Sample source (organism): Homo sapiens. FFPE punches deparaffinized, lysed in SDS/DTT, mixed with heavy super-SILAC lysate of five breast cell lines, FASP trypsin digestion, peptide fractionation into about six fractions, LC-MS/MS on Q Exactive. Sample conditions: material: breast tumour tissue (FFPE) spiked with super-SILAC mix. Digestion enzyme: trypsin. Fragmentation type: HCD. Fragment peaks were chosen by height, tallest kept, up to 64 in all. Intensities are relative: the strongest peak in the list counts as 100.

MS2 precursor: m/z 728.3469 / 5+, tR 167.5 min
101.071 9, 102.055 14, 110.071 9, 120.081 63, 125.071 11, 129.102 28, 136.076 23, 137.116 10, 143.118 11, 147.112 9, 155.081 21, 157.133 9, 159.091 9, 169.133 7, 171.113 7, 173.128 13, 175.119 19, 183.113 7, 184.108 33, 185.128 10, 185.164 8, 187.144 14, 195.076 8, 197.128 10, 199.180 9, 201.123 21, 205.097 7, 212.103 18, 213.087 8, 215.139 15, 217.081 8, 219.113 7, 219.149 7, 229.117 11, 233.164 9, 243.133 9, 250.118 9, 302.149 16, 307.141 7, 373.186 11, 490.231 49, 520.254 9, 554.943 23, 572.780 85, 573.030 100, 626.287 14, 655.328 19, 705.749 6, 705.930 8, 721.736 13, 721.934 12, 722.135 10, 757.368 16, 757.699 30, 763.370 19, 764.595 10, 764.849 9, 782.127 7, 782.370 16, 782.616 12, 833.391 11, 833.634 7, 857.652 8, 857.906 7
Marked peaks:
m/z 102.055: imm. E
m/z 120.081: imm. F
m/z 175.119: y1
m/z 184.108: a2
m/z 195.076: b2-NH3
m/z 212.103: b2
m/z 302.149: internal PGF
m/z 373.186: internal PGFA
m/z 490.231: y8 2+
m/z 520.254: internal PGFAF
m/z 554.943: y14 3+
m/z 626.287: internal PRDAAD
m/z 763.370: y20 3+
Assignment: NPPGFAFVEFEDPRDAADAVRELDGRTLC[Carbamidomethyl]GC[Carbamidomethyl]R
Match probability: 0.60
Other candidates: something else (prob. 0.40)
Measured neutral mass: 3636.698 Da